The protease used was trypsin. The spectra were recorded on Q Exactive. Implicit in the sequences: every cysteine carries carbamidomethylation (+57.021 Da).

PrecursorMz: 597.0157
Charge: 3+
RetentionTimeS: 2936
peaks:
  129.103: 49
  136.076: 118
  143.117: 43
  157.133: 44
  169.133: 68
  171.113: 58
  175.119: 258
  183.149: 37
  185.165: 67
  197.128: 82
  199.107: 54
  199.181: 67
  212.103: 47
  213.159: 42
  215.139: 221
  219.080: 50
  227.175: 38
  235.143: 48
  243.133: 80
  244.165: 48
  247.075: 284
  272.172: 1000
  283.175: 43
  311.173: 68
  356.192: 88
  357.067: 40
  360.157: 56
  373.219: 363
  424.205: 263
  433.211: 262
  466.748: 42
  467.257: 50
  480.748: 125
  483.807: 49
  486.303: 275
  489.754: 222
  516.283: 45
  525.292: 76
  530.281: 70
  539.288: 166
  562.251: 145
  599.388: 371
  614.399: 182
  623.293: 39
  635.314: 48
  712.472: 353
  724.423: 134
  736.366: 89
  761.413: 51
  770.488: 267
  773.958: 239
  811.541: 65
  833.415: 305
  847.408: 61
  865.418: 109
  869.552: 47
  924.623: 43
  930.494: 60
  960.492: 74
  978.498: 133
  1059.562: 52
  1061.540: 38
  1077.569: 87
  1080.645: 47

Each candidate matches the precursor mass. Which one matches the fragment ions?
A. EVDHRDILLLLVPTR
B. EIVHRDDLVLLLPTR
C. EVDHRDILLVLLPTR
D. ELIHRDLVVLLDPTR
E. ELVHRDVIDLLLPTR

Result: B, EIVHRDDLVLLLPTR.

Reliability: high
Labelled peaks: 175.119 is y(1); 185.165 is int IV-CO; 199.107 is int PT; 199.181 is int LL-CO; 213.159 is int IV; 215.139 is a(2); 227.175 is int LL; 235.143 is y(4)-NH3++; 243.133 is b(2); 356.192 is y(3)-NH3; 373.219 is y(3); 424.205 is b(7)-H2O++; 433.211 is b(7)++; 480.748 is b(8)-H2O++; 486.303 is y(4); 489.754 is b(8)++; 530.281 is b(9)-H2O++; 539.288 is b(9)++; 599.388 is y(5); 712.472 is y(6); 724.423 is y(12)++; 773.958 is y(13)++; 811.541 is y(7); 847.408 is b(7)-H2O; 865.418 is b(7); 924.623 is y(8); 960.492 is b(8)-H2O; 978.498 is b(8); 1059.562 is b(9)-H2O; 1077.569 is b(9)
Further peaks fit a co-eluting peptide: IGGPVGVGALVVR (2+), giving 171.113 is b(2); 614.399 is y(6); 770.488 is y(8); 869.552 is y(9); 1080.645 is y(12)